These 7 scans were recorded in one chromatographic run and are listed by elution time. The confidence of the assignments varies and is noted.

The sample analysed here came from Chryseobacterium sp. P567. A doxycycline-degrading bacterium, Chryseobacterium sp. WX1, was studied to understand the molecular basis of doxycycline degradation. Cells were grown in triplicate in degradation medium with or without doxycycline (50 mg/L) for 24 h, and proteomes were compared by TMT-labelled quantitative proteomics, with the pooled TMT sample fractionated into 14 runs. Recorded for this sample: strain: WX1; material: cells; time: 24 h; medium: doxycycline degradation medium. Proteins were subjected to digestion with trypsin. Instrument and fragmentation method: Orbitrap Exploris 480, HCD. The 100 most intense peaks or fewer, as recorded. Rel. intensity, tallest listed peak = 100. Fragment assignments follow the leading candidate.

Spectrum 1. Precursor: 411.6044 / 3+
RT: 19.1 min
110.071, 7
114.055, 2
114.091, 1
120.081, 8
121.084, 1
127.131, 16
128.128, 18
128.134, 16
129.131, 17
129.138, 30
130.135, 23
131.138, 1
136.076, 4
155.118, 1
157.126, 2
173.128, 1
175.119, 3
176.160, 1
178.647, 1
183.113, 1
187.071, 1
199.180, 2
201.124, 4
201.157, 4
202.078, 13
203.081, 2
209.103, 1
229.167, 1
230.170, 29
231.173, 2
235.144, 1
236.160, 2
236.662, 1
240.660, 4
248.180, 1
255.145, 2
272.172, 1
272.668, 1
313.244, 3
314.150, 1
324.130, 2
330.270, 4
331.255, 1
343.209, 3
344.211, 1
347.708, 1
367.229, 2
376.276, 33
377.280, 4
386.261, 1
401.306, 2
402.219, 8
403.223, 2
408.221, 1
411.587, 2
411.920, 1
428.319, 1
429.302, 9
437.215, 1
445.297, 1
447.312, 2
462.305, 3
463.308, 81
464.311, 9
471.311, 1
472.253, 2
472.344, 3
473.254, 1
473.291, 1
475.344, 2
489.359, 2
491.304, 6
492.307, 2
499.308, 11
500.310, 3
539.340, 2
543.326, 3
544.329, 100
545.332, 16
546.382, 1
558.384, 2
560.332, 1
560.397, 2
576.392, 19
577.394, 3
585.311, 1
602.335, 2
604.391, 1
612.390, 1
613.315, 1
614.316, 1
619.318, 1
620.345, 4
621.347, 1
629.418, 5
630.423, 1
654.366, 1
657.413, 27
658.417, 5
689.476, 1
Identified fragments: {"376.276": "y(1)", "463.308": "y(2)", "576.392": "y(3)", "689.476": "y(4)", "429.302": "b(2)", "544.329": "b(3)", "272.668": "b(3)^2+", "657.413": "b(4)", "445.297": "y(2)-18", "558.384": "y(3)-18", "330.270": "a(1)", "401.306": "a(2)", "629.418": "a(4)", "173.128": "internal IS-28", "183.113": "internal IS-18", "187.071": "internal AD", "201.124": "internal IS", "230.170": "intact tag", "127.131": "tag reporter", "128.128": "tag reporter", "128.134": "tag reporter", "129.131": "tag reporter", "129.138": "tag reporter", "130.135": "tag reporter", "131.138": "tag reporter", "231.173": "intact tag isotope", "377.280": "y(1) isotope", "464.311": "y(2) isotope", "545.332": "b(3) isotope", "577.394": "y(3) isotope", "630.423": "a(4) isotope", "658.417": "b(4) isotope"}
Suggested sequence: K[+229.1629]ADIISK[+229.1629] (low, 50%) / K[+229.1629]ADLLSK[+229.1629] (very low, 25%) / anything else (very low, 25%)
The sequence fits with Ile and with Leu.
Measured neutral mass: 1231.791 Da

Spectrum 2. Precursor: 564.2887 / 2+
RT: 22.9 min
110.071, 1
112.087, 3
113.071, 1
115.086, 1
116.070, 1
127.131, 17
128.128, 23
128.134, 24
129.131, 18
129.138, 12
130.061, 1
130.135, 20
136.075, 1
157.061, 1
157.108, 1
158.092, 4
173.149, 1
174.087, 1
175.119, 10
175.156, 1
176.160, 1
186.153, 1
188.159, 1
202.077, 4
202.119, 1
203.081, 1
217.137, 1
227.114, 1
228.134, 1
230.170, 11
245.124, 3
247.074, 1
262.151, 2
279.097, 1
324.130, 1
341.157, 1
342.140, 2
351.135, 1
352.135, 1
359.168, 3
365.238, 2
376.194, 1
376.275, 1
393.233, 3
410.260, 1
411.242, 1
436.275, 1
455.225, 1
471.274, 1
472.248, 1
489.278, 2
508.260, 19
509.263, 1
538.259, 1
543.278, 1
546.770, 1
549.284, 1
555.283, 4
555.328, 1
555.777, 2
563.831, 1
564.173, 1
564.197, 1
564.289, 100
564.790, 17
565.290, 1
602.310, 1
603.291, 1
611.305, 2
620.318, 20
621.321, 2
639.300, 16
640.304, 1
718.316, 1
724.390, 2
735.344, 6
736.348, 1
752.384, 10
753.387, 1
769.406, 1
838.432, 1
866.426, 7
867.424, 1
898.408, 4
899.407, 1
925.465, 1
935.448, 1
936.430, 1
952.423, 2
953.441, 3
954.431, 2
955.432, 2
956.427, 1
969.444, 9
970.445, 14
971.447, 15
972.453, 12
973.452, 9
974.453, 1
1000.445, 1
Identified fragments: {"175.119": "y(1)", "262.151": "y(2)", "376.194": "y(3)", "489.278": "y(4)", "620.318": "y(5)", "735.344": "y(6)", "393.233": "b(1)", "508.260": "b(2)", "639.300": "b(3)", "752.384": "b(4)", "866.426": "b(5)", "157.108": "y(1)-18", "158.092": "y(1)-17", "245.124": "y(2)-17", "359.168": "y(3)-17", "472.248": "y(4)-17", "602.310": "y(5)-18", "603.291": "y(5)-17", "718.316": "y(6)-17", "935.448": "b(6)-18", "936.430": "b(6)-17", "365.238": "a(1)", "611.305": "a(3)", "724.390": "a(4)", "838.432": "a(5)", "555.283": "precursor-18^2+", "555.777": "precursor-17^2+", "564.289": "precursor^2+", "228.134": "internal LN", "247.074": "internal N[+0.9840]M", "112.087": "imm R-17", "136.075": "imm Y", "230.170": "intact tag", "127.131": "tag reporter", "128.128": "tag reporter", "128.134": "tag reporter", "129.131": "tag reporter", "129.138": "tag reporter", "130.135": "tag reporter", "509.263": "b(2) isotope", "564.790": "precursor^2+ isotope", "565.290": "precursor^2+ 2nd isotope", "621.321": "y(5) isotope", "640.304": "b(3) isotope", "736.348": "y(6) isotope", "753.387": "b(4) isotope", "867.424": "b(5) isotope"}
Suggested sequence: [+229.1629]-YN[+0.9840]MLNSR (high, 99%)
Explained intensity: 78%; Measured neutral mass: 1126.563 Da; Residues the ladder does not order: none

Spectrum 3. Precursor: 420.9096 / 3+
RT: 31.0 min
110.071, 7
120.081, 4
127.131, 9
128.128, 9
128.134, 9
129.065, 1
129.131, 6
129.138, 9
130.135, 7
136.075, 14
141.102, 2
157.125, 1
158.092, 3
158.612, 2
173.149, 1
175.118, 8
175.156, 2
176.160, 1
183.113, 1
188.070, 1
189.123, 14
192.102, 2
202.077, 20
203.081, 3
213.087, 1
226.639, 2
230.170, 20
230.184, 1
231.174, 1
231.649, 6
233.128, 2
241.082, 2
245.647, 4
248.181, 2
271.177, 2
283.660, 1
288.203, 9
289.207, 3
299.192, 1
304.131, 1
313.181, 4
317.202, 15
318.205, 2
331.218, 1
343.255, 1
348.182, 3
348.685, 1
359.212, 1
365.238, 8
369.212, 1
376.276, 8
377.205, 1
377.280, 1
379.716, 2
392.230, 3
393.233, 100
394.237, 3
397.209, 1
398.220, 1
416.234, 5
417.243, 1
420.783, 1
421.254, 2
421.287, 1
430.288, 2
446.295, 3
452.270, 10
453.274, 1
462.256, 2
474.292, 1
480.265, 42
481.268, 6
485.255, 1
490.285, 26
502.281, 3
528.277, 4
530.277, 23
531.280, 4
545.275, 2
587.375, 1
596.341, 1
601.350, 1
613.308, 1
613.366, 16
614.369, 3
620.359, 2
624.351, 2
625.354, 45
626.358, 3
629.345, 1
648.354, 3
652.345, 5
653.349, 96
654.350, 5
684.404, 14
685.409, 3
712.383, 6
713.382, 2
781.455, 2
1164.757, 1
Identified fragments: {"175.118": "y(1)", "288.203": "y(2)", "417.243": "y(3)", "613.366": "y(5)", "684.404": "y(6)", "781.455": "y(7)", "317.202": "b(1)", "480.265": "b(2)", "648.354": "b(4)", "158.092": "y(1)-17", "271.177": "y(2)-17", "596.341": "y(5)-17", "462.256": "b(2)-18", "452.270": "a(2)", "620.359": "a(4)", "397.209": "internal ALT[-18.0106]E", "136.075": "imm Y", "230.170": "intact tag", "127.131": "tag reporter", "128.128": "tag reporter", "128.134": "tag reporter", "129.131": "tag reporter", "129.138": "tag reporter", "130.135": "tag reporter", "231.174": "intact tag isotope", "289.207": "y(2) isotope", "318.205": "b(1) isotope", "453.274": "a(2) isotope", "481.268": "b(2) isotope", "614.369": "y(5) isotope", "685.409": "y(6) isotope"}
Suggested sequence: [+229.1629]-SYPALT[-18.0106]ELR (fairly high, 85%) / anything else (very low, 15%)
Explained intensity: 33%; Measured neutral mass: 1259.707 Da; Residues the ladder does not order: L5-T6

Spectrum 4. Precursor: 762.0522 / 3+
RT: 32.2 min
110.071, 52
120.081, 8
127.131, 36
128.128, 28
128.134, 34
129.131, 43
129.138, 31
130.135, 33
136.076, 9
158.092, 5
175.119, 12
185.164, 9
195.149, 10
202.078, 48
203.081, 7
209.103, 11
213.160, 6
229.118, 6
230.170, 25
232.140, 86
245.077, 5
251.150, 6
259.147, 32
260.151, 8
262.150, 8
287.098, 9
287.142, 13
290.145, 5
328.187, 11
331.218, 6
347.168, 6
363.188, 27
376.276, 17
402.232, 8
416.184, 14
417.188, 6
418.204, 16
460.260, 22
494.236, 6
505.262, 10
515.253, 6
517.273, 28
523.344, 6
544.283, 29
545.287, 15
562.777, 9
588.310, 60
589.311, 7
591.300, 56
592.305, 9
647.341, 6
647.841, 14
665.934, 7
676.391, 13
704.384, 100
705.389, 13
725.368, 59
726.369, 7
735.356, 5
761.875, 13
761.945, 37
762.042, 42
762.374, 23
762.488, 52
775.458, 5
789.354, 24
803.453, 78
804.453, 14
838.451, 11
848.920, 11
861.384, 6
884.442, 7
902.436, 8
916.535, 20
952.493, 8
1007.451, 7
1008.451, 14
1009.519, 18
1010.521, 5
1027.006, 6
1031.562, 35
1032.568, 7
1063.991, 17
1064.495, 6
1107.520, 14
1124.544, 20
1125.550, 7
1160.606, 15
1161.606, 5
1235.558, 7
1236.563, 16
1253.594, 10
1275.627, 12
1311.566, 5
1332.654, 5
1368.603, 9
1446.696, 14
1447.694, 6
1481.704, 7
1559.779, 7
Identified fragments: {"175.119": "y(1)", "232.140": "y(2)", "347.168": "y(3)", "418.204": "y(4)", "517.273": "y(5)", "588.310": "y(6)", "725.368": "y(7)", "363.188": "y(7)^2+", "838.451": "y(8)", "952.493": "y(9)", "1009.519": "y(10)", "505.262": "y(10)^2+", "1124.544": "y(11)", "562.777": "y(11)^2+", "331.218": "b(1)", "460.260": "b(2)", "591.300": "b(3)", "704.384": "b(4)", "1160.606": "b(8)", "1275.627": "b(9)", "1332.654": "b(10)", "1446.696": "b(11)", "1559.779": "b(12)", "848.920": "b(13)^2+", "884.442": "b(14)^2+", "1027.006": "b(17)^2+", "158.092": "y(1)-17", "1107.520": "y(11)-17", "676.391": "a(4)", "209.103": "internal HA", "229.118": "internal ID", "251.150": "internal IH", "287.098": "internal N[+0.9840]GN", "110.071": "imm H", "230.170": "intact tag", "127.131": "tag reporter", "128.128": "tag reporter", "128.134": "tag reporter", "129.131": "tag reporter", "129.138": "tag reporter", "130.135": "tag reporter", "589.311": "y(6) isotope", "592.305": "b(3) isotope", "705.389": "b(4) isotope", "726.369": "y(7) isotope", "1010.521": "y(10) isotope", "1125.550": "y(11) isotope", "1161.606": "b(8) isotope", "1447.694": "b(11) isotope"}
Suggested sequence: [+229.1629]-TEMILIDDN[+0.9840]GNIHAVADGR (high, 99%)
Explained intensity: 57%; Measured neutral mass: 2283.135 Da; Residues the ladder does not order: L5-D8

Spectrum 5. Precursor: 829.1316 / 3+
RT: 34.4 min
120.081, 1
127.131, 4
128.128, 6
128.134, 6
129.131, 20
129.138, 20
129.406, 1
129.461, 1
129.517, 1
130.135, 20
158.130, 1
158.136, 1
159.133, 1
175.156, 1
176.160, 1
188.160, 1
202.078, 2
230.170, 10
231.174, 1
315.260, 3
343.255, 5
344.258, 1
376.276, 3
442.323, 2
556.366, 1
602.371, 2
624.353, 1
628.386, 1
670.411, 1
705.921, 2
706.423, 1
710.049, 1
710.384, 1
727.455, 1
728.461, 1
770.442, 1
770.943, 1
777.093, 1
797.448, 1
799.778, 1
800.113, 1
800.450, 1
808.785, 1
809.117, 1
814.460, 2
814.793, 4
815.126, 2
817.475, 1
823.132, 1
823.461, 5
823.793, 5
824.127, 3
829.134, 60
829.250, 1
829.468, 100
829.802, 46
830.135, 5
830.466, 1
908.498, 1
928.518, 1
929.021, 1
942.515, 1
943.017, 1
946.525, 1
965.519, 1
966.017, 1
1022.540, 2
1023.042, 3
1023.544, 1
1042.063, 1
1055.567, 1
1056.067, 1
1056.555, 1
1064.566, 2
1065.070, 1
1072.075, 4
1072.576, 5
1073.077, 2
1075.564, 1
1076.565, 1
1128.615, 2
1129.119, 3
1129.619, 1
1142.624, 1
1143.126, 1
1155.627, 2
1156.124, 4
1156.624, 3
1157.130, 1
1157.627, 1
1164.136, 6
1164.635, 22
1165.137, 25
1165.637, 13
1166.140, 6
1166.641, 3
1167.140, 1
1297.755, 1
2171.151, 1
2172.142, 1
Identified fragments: nothing assigned
Suggested sequence: unknown
Measured neutral mass: 2484.373 Da

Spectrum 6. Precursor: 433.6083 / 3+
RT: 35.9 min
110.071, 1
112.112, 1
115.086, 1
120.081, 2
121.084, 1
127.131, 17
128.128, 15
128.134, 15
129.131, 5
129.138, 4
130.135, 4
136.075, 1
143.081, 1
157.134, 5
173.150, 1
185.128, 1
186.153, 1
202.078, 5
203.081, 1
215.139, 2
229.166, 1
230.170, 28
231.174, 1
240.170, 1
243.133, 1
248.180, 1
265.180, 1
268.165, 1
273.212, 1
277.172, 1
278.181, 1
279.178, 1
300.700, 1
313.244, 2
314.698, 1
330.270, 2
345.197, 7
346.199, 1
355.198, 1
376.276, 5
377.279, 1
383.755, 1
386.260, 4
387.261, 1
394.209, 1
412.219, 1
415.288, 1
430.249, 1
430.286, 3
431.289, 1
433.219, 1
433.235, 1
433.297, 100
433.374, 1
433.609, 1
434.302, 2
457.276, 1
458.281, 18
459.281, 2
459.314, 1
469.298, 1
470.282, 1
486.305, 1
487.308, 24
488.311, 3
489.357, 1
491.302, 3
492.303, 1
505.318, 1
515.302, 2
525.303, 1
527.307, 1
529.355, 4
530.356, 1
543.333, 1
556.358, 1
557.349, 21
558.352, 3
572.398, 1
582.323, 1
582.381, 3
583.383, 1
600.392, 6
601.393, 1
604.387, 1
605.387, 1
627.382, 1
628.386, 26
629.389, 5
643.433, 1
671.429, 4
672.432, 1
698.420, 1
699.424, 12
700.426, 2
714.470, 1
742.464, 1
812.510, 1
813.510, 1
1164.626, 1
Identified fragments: {"376.276": "y(1)", "487.308": "y(2)", "600.392": "y(3)", "300.700": "y(3)^2+", "671.429": "y(4)", "742.464": "y(5)", "345.197": "b(1)", "458.281": "b(2)", "557.349": "b(3)", "628.386": "b(4)", "699.424": "b(5)", "812.510": "b(6)", "469.298": "y(2)-18", "470.282": "y(2)-17", "582.381": "y(3)-18", "430.286": "a(2)", "529.355": "a(3)", "433.609": "precursor^3+", "115.086": "internal AA-28", "143.081": "internal AA", "157.134": "internal AL-28", "185.128": "internal AL", "230.170": "intact tag", "127.131": "tag reporter", "128.128": "tag reporter", "128.134": "tag reporter", "129.131": "tag reporter", "129.138": "tag reporter", "130.135": "tag reporter", "231.174": "intact tag isotope", "346.199": "b(1) isotope", "377.279": "y(1) isotope", "431.289": "a(2) isotope", "459.281": "b(2) isotope", "488.311": "y(2) isotope", "530.356": "a(3) isotope", "558.352": "b(3) isotope", "583.383": "y(3)-18 isotope", "601.393": "y(3) isotope", "629.389": "b(4) isotope", "672.432": "y(4) isotope", "700.426": "b(5) isotope", "813.510": "b(6) isotope"}
Suggested sequence: [+229.1629]-DLVAALE[-18.0106]K[+229.1629] (fairly high, 90%)
Explained intensity: 63%; Measured neutral mass: 1297.803 Da; Residues the ladder does not order: none

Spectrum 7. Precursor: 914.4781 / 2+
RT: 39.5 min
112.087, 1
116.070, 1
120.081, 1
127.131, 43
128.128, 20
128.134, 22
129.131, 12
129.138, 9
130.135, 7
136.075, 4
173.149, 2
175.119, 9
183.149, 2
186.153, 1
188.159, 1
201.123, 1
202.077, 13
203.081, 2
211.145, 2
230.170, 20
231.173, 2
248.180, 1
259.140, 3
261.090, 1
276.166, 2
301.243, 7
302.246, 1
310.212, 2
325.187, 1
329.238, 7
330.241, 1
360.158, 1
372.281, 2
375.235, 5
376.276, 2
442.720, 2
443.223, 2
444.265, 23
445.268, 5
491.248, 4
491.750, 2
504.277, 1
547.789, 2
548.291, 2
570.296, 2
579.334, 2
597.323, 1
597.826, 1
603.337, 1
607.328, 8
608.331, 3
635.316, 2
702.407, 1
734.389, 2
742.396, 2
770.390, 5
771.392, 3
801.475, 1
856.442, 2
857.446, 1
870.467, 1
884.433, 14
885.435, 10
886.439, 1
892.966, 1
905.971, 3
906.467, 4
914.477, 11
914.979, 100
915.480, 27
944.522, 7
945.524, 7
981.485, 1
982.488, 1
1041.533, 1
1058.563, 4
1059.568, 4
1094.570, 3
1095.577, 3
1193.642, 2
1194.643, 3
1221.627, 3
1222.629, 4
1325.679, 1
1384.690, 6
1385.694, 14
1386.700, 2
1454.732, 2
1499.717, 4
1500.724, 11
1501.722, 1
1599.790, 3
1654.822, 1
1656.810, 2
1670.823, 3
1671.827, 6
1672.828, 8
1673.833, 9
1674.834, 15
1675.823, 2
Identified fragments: {"175.119": "y(1)", "276.166": "y(2)", "375.235": "y(3)", "504.277": "y(4)", "635.316": "y(5)", "734.389": "y(6)", "944.522": "y(8)", "1058.563": "y(9)", "1221.627": "y(10)", "1384.690": "y(11)", "1499.717": "y(12)", "329.238": "b(1)", "444.265": "b(2)", "607.328": "b(3)", "770.390": "b(4)", "884.433": "b(5)", "981.485": "b(6)", "1094.570": "b(7)", "1193.642": "b(8)", "259.140": "y(2)-17", "1041.533": "y(9)-17", "301.243": "a(1)", "579.334": "a(3)", "742.396": "a(4)", "856.442": "a(5)", "905.971": "precursor-17^2+", "914.477": "precursor^2+", "183.149": "internal PL-28", "201.123": "internal VT", "211.145": "internal PL", "261.090": "internal ME", "310.212": "internal PLV", "325.187": "internal NPL", "360.158": "internal VME", "570.296": "internal PLVME", "112.087": "imm R-17", "136.075": "imm Y", "230.170": "intact tag", "127.131": "tag reporter", "128.128": "tag reporter", "128.134": "tag reporter", "129.131": "tag reporter", "129.138": "tag reporter", "130.135": "tag reporter", "231.173": "intact tag isotope", "302.246": "a(1) isotope", "330.241": "b(1) isotope", "445.268": "b(2) isotope", "608.331": "b(3) isotope", "771.392": "b(4) isotope", "857.446": "a(5) isotope", "885.435": "b(5) isotope", "886.439": "b(5) 2nd isotope", "906.467": "precursor-17^2+ isotope", "945.524": "y(8) isotope", "982.488": "b(6) isotope", "1059.568": "y(9) isotope", "1095.577": "b(7) isotope", "1222.629": "y(10) isotope"}
Suggested sequence: [+229.1629]-VDYYNPLVMEVTR (high, 99%)
Explained intensity: 57%; Measured neutral mass: 1826.942 Da; Specificity: one end was not made by the enzyme; Residues the ladder does not order: none